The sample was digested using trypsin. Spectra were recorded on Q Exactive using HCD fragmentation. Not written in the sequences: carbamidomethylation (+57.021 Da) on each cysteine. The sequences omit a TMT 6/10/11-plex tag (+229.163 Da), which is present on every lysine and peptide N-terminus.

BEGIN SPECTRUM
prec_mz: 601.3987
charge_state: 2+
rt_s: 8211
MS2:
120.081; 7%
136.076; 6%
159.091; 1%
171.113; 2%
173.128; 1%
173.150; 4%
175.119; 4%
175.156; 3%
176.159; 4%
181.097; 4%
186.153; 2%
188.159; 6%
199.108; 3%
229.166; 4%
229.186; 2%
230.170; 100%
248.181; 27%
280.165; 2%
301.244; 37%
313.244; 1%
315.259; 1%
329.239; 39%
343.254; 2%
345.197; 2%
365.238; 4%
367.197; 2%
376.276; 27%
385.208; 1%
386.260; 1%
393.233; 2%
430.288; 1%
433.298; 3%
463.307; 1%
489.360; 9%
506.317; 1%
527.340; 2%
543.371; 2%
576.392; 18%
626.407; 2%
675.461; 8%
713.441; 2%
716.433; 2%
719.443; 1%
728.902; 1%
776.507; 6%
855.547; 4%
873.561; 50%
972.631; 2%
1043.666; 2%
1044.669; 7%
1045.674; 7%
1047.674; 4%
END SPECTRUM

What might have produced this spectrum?
* VPTVSLK - 0.99

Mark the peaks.
y1 (376.276), y2 (489.360), y3 (576.392), y4 (675.461), y5 (776.507), y6 (873.561), b1 (329.239), b3 (527.340), b4 (626.407), b5 (713.441), y6-H2O (855.547), a1 (301.244), PT-CO internal (171.113), PT-H2O internal (181.097), PT internal (199.108), PTVS internal (385.208), whole tag (230.170)

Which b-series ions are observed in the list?
b1, b3, b4 and b5.

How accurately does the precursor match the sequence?
Taking 601.3997 as the calculated m/z, the error equals -1.6 ppm.

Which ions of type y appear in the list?
y1, y2, y3, y4, y5 and y6.